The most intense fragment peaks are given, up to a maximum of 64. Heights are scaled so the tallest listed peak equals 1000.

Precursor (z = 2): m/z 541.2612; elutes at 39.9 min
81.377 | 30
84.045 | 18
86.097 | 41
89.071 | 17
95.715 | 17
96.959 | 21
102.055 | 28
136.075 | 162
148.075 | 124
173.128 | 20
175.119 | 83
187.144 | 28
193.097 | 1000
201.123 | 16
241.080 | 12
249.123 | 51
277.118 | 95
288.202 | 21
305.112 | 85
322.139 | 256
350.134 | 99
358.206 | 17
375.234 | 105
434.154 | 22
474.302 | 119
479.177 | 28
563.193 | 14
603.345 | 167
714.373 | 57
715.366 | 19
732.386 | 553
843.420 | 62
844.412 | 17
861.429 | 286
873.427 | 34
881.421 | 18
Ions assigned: 175.119 is y1; 288.202 is y2; 375.234 is y3; 474.302 is y4; 603.345 is y5; 732.386 is y6; 861.429 is y7; 350.134 is b2; 479.177 is b3; 358.206 is y3-NH3; 714.373 is y6-H2O; 715.366 is y6-NH3; 843.420 is y7-H2O; 193.097 is a1; 322.139 is a2; 173.128 is int(SL-CO); 201.123 is int(SL); 84.045 is immonium E-H2O; 86.097 is immonium L/I; 102.055 is immonium E; 136.075 is immonium Y
Top candidate: (+57.02)-YEEEVSLR
Certainty: moderate, 80%
Observed mass: 1080.508 Da

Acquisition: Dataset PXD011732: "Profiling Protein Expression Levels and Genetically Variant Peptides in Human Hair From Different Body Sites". Source organism: Homo sapiens. For digestion, trypsin was used. These are HCD spectra acquired on Q Exactive.